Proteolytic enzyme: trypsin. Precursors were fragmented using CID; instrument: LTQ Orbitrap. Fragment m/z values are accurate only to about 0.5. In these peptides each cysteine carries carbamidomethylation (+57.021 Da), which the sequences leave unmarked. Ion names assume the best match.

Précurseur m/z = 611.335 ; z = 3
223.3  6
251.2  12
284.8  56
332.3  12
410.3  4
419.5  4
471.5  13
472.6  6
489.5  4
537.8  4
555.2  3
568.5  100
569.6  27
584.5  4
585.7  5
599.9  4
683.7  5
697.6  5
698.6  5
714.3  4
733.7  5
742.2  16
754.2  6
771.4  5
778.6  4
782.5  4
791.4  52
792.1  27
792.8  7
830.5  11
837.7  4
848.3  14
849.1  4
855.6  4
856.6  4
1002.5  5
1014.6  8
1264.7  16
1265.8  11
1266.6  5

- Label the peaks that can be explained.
  471.5 y4
568.5 y5 +P
284.8 y5++
683.7 y6 +D
830.5 y7 +F
742.2 y13++
791.4 y14++ +V
848.3 y15++ +L
251.2 b2 +HL
584.5 b5 +VSF
697.6 b6 +I
855.6 b8 +GT
1002.5 b9 +F
1264.7 b11 +FD
782.5 y14-H2O++
332.3 b3-H2O
223.3 a2
472.6 y4 isotope
569.6 y5 isotope
1265.8 b11 isotope

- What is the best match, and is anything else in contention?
  HLVSFIGTFFDPPKAR
Confidence: 99%

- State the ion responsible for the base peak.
  That peak, m/z 568.5, is y5: the last 5 residues (PPKAR), charge 1+.

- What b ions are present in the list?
  b2, b5, b6, b8, b9 and b11.